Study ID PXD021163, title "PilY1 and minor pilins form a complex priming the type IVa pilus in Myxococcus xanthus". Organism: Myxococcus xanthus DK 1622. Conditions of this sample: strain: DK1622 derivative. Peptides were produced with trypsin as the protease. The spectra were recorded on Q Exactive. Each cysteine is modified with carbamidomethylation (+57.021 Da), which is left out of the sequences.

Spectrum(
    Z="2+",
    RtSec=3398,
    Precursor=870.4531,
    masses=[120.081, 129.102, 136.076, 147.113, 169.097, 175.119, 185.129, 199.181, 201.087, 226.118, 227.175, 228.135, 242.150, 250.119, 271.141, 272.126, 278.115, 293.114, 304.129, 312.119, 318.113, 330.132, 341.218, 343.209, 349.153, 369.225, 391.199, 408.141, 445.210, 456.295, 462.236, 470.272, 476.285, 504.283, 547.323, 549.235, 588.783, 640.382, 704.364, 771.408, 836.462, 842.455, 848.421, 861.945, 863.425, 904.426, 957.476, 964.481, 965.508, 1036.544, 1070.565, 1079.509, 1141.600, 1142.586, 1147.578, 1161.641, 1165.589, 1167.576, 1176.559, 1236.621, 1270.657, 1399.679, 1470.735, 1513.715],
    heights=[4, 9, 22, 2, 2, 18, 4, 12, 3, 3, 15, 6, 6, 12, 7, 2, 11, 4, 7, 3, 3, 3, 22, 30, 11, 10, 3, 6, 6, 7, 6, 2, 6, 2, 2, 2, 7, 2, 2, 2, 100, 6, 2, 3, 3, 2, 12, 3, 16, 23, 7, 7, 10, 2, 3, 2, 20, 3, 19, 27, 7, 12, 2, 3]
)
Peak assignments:
m/z 175.119: y1
m/z 343.209: y3
m/z 456.295: y4
m/z 836.462: y8
m/z 965.508: y9
m/z 1036.544: y10
m/z 1165.589: y11
m/z 1236.621: y12
m/z 1399.679: y13
m/z 1513.715: y14
m/z 227.175: b2
m/z 341.218: b3
m/z 504.283: b4
m/z 704.364: b6
m/z 904.426: b8
m/z 1147.578: y11-H2O
m/z 199.181: a2
m/z 476.285: a4
m/z 861.945: prec-NH3^2
m/z 169.097: int PA
m/z 201.087: int AE
m/z 228.135: int LN
m/z 250.119: int NY-CO
m/z 272.126: int AEA
m/z 278.115: int NY
m/z 312.119: int EAE-H2O
m/z 330.132: int EAE
m/z 349.153: int NYA
m/z 391.199: int LNY
m/z 462.236: int LNYA
m/z 136.076: Y immonium
Likeliest peptide: LLNYAEAEPGPEIPAR
Match confidence: confident
PTMs: none | Intensity explained: 70% | Backbone bonds with an ion: 10 of 15 | From protein: Cell shape-determining protein MreC (mreC, Q1D909) | Organism: Myxococcus xanthus | Residues the ladder does not order: P9-E12, P14-A15